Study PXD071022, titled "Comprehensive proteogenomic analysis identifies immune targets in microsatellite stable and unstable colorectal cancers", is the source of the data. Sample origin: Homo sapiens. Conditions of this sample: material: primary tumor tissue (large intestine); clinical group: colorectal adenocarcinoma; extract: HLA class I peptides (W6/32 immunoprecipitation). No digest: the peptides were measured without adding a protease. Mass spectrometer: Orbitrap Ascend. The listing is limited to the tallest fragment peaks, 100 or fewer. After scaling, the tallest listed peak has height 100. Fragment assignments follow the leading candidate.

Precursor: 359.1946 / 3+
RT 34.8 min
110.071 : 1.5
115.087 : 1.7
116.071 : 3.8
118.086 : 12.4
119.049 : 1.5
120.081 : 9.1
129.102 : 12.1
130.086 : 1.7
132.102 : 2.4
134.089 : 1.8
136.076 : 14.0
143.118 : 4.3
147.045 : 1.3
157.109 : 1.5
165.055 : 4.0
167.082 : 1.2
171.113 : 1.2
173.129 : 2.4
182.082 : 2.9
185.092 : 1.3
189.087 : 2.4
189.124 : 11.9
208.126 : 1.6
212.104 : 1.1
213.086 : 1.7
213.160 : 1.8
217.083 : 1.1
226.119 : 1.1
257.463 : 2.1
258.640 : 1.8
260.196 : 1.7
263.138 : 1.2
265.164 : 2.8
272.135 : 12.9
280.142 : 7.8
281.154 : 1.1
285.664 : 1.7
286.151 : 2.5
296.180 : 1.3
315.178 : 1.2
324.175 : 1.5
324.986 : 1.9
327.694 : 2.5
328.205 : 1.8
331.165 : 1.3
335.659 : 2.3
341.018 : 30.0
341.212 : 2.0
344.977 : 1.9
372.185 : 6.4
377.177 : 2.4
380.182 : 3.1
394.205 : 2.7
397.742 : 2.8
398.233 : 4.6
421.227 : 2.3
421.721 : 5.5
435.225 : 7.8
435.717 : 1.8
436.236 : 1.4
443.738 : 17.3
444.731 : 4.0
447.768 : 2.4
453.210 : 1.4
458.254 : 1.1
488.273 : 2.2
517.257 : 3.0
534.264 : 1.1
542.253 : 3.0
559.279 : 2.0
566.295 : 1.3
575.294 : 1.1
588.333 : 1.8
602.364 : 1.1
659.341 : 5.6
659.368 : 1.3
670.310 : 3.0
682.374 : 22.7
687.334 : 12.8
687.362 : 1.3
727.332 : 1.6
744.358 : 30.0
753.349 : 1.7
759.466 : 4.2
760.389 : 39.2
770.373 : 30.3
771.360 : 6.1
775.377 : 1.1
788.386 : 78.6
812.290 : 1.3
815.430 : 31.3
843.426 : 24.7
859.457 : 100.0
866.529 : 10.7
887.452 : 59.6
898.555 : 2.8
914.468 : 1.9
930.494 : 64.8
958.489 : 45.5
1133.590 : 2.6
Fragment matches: 118.09 y1 | 171.11 y2-H2O | 189.12 y2 | 272.14 b2 | 280.14 b4²⁺ | 335.66 b5-NH3²⁺ | 435.23 b7-H2O²⁺ | 435.72 b7-NH3²⁺ | 517.26 internal MRQT | 542.25 b4-NH3 | 559.28 b4 | 659.34 a5 | 670.31 b5-NH3 | 687.33 b5 | 760.39 a6 | 770.37 b6-H2O | 771.36 b6-NH3 | 788.39 b6 | 859.46 a7 | 887.45 b7 | 930.49 a8 | 958.49 b8
Best hit: RDMRQTVAV (confident, 99%)
Modifications: none
Chemical formula: C43H78N16O14S
Theoretical neutral mass: 1074.5604 Da
Intensity explained: 60%
Cleavages seen: 6 of 8
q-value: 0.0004
Measured neutral mass: 1074.562 Da